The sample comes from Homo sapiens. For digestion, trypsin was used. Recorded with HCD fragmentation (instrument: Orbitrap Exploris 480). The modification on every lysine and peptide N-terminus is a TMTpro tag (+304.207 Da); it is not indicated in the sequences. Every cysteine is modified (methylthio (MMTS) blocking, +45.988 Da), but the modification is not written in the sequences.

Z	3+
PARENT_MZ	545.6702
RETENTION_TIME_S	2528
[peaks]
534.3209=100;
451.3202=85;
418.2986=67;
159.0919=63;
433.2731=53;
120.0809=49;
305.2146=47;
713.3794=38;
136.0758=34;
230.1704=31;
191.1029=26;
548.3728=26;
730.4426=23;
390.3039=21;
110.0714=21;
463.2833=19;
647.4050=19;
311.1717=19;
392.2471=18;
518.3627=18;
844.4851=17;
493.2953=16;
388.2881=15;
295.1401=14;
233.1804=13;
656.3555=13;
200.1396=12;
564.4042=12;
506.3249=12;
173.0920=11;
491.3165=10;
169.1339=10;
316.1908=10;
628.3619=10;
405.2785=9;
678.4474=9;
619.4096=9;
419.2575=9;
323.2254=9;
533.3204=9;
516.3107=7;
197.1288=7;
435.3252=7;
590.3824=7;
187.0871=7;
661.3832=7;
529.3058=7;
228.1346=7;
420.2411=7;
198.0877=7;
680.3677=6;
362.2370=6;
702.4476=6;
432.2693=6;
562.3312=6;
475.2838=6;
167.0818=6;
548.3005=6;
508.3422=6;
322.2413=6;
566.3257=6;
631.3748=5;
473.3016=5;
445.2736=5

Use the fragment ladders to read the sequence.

The precursor ion (m/z 545.6702, charge 3+) has a neutral mass of 1633.989 Da.

y series, read from the C-terminus, beginning at water plus a proton (19.018):
y1 451.3202: +432.3024 = K(+304.21)
y2 564.4042: +113.0840 = L/I
y3 678.4474: +114.0432 = N
The last y ion falls 956.55 short of MH+, which corresponds to residues left unassigned

From the N-terminus, the b series, with one proton (1.007) as its origin:
b1 362.2370: +361.2297 = G with the terminal +304.21
b2 463.2833: +101.0463 = T
b3 534.3209: +71.0376 = A
b4 631.3748: +97.0539 = P
b5 730.4426: +99.0678 = V
b6 844.4851: +114.0425 = N

b 844.4851 plus y 678.4474 differs from the neutral mass plus two protons by 113.07 = L/I

Match = GTAPVNLNIK, mass (calc.) = 1634.001 Da. Note that the steps do not separate L from I.

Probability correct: 0.99
What each peak is:
| m/z | ion |
|---|---|
| 305.2146 | whole tag |
| 311.1717 | int(PVN) |
| 362.2370 | b1 |
| 445.2736 | b2-H2O |
| 451.3202 | y1 |
| 463.2833 | b2 |
| 506.3249 | a3 |
| 516.3107 | b3-H2O |
| 534.3209 | b3 |
| 564.4042 | y2 |
| 631.3748 | b4 |
| 678.4474 | y3 |
| 702.4476 | a5 |
| 730.4426 | b5 |
| 844.4851 | b6 |